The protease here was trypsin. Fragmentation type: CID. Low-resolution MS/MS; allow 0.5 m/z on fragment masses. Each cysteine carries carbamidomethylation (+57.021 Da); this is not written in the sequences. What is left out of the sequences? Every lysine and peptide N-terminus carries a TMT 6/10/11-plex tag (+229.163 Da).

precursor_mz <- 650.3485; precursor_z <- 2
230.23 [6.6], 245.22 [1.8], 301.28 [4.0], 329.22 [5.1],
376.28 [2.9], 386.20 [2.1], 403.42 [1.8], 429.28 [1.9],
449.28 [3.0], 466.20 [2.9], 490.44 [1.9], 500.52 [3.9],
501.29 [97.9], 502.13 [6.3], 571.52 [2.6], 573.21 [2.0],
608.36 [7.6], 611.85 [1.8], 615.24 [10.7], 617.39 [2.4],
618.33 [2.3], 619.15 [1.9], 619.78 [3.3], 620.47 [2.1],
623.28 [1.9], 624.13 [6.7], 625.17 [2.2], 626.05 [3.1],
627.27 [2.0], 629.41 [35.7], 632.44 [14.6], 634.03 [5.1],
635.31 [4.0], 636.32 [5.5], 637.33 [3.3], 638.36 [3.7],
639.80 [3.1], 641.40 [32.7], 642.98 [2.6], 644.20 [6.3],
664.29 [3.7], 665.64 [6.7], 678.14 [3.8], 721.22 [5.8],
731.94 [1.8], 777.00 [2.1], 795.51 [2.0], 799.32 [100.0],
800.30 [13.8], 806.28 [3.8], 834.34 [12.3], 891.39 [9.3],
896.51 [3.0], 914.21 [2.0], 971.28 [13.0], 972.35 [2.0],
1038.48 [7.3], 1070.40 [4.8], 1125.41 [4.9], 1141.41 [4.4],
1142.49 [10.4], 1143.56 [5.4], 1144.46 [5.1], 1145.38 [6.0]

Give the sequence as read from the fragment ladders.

The uncharged mass of the precursor at m/z 650.3485 (2+) is 1298.682 Da.

y ladder (C-terminus first), start = water + proton (19.018):
y? 466.20: +447.18 = an open gap
y? 799.32: +333.12 = a gap that fits F + W, or M(+15.99) + W (order open)
y? 914.21: +114.89 = D
y? 971.28: +57.07 = G
Subtract the last y ion from the whole peptide (MH+): 328.41 = V with the terminal +229.16

The b series goes from the N-terminus, and its starting value is a proton (1.007):
b1 329.22: +328.21 = V with the terminal +229.16
b2 386.20: +56.98 = G
b3 501.29: +115.09 = D
b4 664.29: +163.00 = Y
b5 721.22: +56.93 = G
b6 834.34: +113.12 = L/I
b7 891.39: +57.05 = G
b8 1038.48: +147.09 = F
b9 1125.41: +86.93 = S
Last b -> MH+ - H2O (whole peptide): 156.27 = R

For the matched peptide, VGDYGIGFSR, the calculated mass is 1298.682 Da. The steps do not tell L from I, so the letters chosen there are not shown by the ladders.

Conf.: very strong
Labelled peaks: 301.28 is a1, 329.22 is b1, 386.20 is b2, 466.20 is y4, 501.29 is b3, 502.13 is b3 iso1, 641.40 is prec-H2O++, 664.29 is b4, 721.22 is b5, 799.32 is y7, 800.30 is y7 iso1, 834.34 is b6, 891.39 is b7, 914.21 is y8, 971.28 is y9, 972.35 is y9 iso1, 1038.48 is b8, 1125.41 is b9